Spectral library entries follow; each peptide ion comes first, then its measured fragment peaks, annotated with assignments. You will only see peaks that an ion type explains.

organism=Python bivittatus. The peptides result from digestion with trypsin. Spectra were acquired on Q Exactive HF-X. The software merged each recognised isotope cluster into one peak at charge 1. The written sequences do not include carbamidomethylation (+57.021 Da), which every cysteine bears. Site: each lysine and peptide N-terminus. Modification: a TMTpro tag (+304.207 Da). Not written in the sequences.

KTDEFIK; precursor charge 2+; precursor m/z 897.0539
305.214=371 (intact tag)
451.320=1135 (y1)
564.404=278 (y2)
711.472=323 (y3)
737.517=775 (b1)
838.566=155 (b2)
840.515=551 (y4)
953.591=948 (b3)
955.544=105 (y5)
1056.589=480 (y6)
1082.633=521 (b4)
1201.708=211 (a5)
1229.701=903 (b5)
1314.789=214 (a6)
1342.787=846 (b6)
1793.098=10000 (prec)
Reliability: 0.99

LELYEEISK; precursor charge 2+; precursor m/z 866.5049
136.076=671 (immonium Y)
305.214=2161 (intact tag)
390.303=1167 (a1)
418.299=2910 (b1)
451.320=2917 (y1)
519.344=476 (a2)
538.352=3113 (y2)
547.341=3447 (b2)
632.430=563 (a3)
651.436=1534 (y3)
660.425=2644 (b3)
762.466=183 (y4-18)
780.479=1285 (y4)
795.494=474 (a4)
823.489=1570 (b4)
891.513=249 (y5-18)
909.522=1301 (y5)
924.538=218 (a5)
952.532=1954 (b5)
1053.578=388 (a6)
1072.584=1556 (y6)
1081.574=3184 (b6)
1166.662=280 (a7)
1185.667=928 (y7)
1194.659=1700 (b7)
1281.692=638 (b8)
1296.698=192 (y8-18)
1314.713=1009 (y8)
1732.002=10000 (prec)
Reliability: 0.99

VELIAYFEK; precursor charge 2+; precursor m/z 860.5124
120.081=1505 (immonium F)
136.076=1231 (immonium Y)
243.134=168 (int. EL)
305.214=2517 (intact tag)
376.288=1622 (a1)
404.283=4036 (b1)
451.320=3669 (y1)
505.330=458 (a2)
533.326=4358 (b2)
562.354=268 (y2-18)
580.362=1953 (y2)
618.415=773 (a3)
646.410=5659 (b3)
727.431=3000 (y3)
731.499=704 (a4)
759.494=4670 (b4)
830.531=4929 (b5)
890.495=3130 (y4)
961.532=4055 (y5)
965.599=497 (a6)
993.594=2491 (b6)
1074.616=1499 (y6)
1112.664=330 (a7)
1140.663=973 (b7)
1187.700=938 (y7)
1269.705=955 (b8)
1298.727=179 (y8-18)
1316.742=1505 (y8)
1720.018=10000 (prec)
Reliability: 0.99

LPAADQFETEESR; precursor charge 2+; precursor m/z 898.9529
158.092=244 (y1-17)
175.119=655 (y1)
262.151=1615 (y2)
305.214=2751 (intact tag)
355.160=404 (int. PAAD)
390.303=3616 (a1)
391.193=641 (y3)
418.298=7939 (b1)
483.220=249 (int. PAADQ)
586.388=497 (b3)
621.284=1027 (y5)
657.426=320 (b4)
750.327=198 (y6)
772.452=906 (b5)
1007.442=536 (y8-18)
1008.427=646 (y8-17)
1025.453=3413 (y8)
1047.578=298 (b7)
1140.480=635 (y9)
1176.622=296 (b8)
1211.518=633 (y10)
1282.552=504 (y11)
1361.590=718 (y12-18)
1379.607=10000 (y12)
1796.891=7578 (prec)
Reliability: 0.99

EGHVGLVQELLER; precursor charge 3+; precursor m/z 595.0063
110.072=4290 (immonium H)
112.087=131 (immonium R-17)
158.092=178 (y1-17)
167.093=356 (int. GH-28)
171.113=133 (int. GL)
175.119=1674 (y1)
195.088=240 (int. GH)
228.134=229 (int. VQ)
243.134=243 (int. EL)
258.108=297 (int. QE)
270.181=311 (int. VGL)
287.135=257 (y2-17)
304.161=320 (y2)
305.214=144 (intact tag)
357.177=246 (int. VQE)
371.193=268 (int. QEL)
383.712=112 (b5-18^2)
400.219=198 (y3-17)
417.246=454 (y3)
470.262=131 (int. LVQE)
530.330=1254 (y4)
600.342=8159 (a3)
628.337=10000 (b3)
641.362=184 (y5-18)
659.372=1182 (y5)
699.410=647 (a4)
727.405=1533 (b4)
769.420=493 (y6-18)
770.404=762 (y6-17)
784.427=6147 (b5)
787.431=3037 (y6)
869.516=1632 (a6)
886.499=2874 (y7)
897.511=1364 (b6)
968.585=249 (a7)
996.578=429 (b7)
999.584=1052 (y8)
1039.580=315 (y9-17)
1056.605=5952 (y9)
1124.637=447 (b8)
1155.673=1422 (y10)
1253.678=468 (b9)
1349.751=162 (y12)
1783.007=226 (prec)
Reliability: 0.99